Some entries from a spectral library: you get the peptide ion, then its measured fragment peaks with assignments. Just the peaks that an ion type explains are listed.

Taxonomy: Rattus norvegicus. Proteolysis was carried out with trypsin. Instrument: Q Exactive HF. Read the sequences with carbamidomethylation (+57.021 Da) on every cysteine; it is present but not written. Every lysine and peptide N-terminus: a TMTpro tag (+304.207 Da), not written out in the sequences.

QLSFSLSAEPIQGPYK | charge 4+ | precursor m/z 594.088
BEGIN PEAKS
120.081 -- 100 immonium F
136.076 -- 10 immonium Y
155.081 -- 11 int GP
159.076 -- 10 int SA
173.128 -- 12 int LS-CO
183.113 -- 6 int LS-H2O
183.149 -- 46 int PI-CO
186.087 -- 5 int QG
201.087 -- 5 int AE
201.123 -- 7 int LS
207.113 -- 8 int SF-CO
209.092 -- 4 int EP-H2O
211.144 -- 17 int PI
217.097 -- 7 int SF-H2O
227.103 -- 9 int EP
235.108 -- 5 int SF
288.119 -- 6 int SAE
305.214 -- 17 cleaved tag
339.203 -- 20 int PIQ
396.224 -- 5 int PIQG
405.278 -- 8 a1
433.273 -- 78 b1
451.320 -- 76 y1
518.363 -- 8 a2
546.357 -- 58 b2
605.394 -- 8 a3
614.383 -- 41 y2
615.380 -- 67 b3-H2O
633.389 -- 78 b3
711.436 -- 64 y3
752.463 -- 10 a4
762.447 -- 16 b4-H2O
768.457 -- 80 y4
780.457 -- 34 b4
839.495 -- 6 a5
849.478 -- 54 b5-H2O
867.489 -- 43 b5
879.490 -- 22 y5-NH3
896.516 -- 12 y5
962.563 -- 7 b6-H2O
980.575 -- 6 b6
1049.594 -- 12 b7-H2O
1067.606 -- 7 b7
1106.654 -- 10 y7
1120.632 -- 5 b8-H2O
END PEAKS
ID confidence: very high

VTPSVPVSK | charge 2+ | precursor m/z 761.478
BEGIN PEAKS
305.214 -- 18 cleaved tag
376.288 -- 14 a1
404.283 -- 41 b1
451.320 -- 44 y1
505.331 -- 36 b2
538.352 -- 22 y2
671.404 -- 4 b4-H2O
689.416 -- 20 b4
734.473 -- 100 y4
770.474 -- 9 b5-H2O
788.484 -- 34 b5
833.542 -- 8 y5
920.574 -- 4 y6
984.606 -- 5 b7
1017.627 -- 33 y7
1118.675 -- 16 y8
1521.951 -- 87 precursor
END PEAKS
ID confidence: very high

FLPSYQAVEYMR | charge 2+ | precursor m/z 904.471
BEGIN PEAKS
120.081 -- 16 immonium F
136.076 -- 16 immonium Y
175.119 -- 14 y1
305.214 -- 15 cleaved tag
424.288 -- 11 a1
452.283 -- 37 b1
469.223 -- 11 y3
476.214 -- 5 int PSYQ
537.374 -- 5 a2
547.251 -- 4 int PSYQA
565.367 -- 28 b2
646.319 -- 4 int PSYQAV
749.454 -- 6 b4
768.367 -- 4 y6
896.431 -- 5 y7
912.517 -- 5 b5
1040.576 -- 7 b6
1059.492 -- 4 y8
1111.611 -- 10 b7
1146.525 -- 5 y9
1226.552 -- 4 y10-NH3
1243.578 -- 67 y10
1356.661 -- 22 y11
1807.937 -- 100 precursor
END PEAKS
ID confidence: very high

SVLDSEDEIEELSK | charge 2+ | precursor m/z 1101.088
BEGIN PEAKS
241.082 -- 11 int EE-H2O
259.092 -- 21 int EE
305.214 -- 25 cleaved tag
392.246 -- 41 b1
451.320 -- 49 y1
463.320 -- 11 a2
473.304 -- 6 b2-H2O
491.315 -- 41 b2
538.352 -- 67 y2
604.399 -- 37 b3
651.436 -- 43 y3
719.426 -- 100 b4
780.479 -- 41 y4
806.458 -- 16 b5
907.508 -- 8 a6
909.521 -- 47 y5
935.500 -- 24 b6
1022.605 -- 26 y6
1050.527 -- 57 b7
1133.639 -- 8 y7-H2O
1151.654 -- 34 y7
1179.569 -- 69 b8
1266.676 -- 21 y8
1292.655 -- 42 b9
1395.718 -- 9 y9
1421.697 -- 39 b10
1482.750 -- 52 y10
1550.739 -- 53 b11
1597.776 -- 23 y11
1663.823 -- 27 b12
1710.859 -- 15 y12
1750.856 -- 11 b13
1809.925 -- 7 y13
END PEAKS
ID confidence: very high

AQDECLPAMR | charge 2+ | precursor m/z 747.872
BEGIN PEAKS
158.092 -- 2 y1-NH3
175.119 -- 13 y1
289.133 -- 2 y2-NH3
305.214 -- 6 cleaved tag
348.257 -- 3 a1
376.251 -- 10 b1
457.223 -- 7 y4-NH3
474.249 -- 9 y4
504.310 -- 2 b2
587.333 -- 3 y5
591.342 -- 6 a3
619.337 -- 8 b3
738.867 -- 2 precursor-H2O++
858.392 -- 2 y7-H2O
876.406 -- 29 y7
880.416 -- 2 a5
908.410 -- 10 b5
991.434 -- 5 y8
993.501 -- 3 a6
1021.494 -- 9 b6
1102.469 -- 1 y9-NH3
1119.494 -- 6 y9
1189.584 -- 2 b8
1494.737 -- 100 precursor
END PEAKS
ID confidence: very high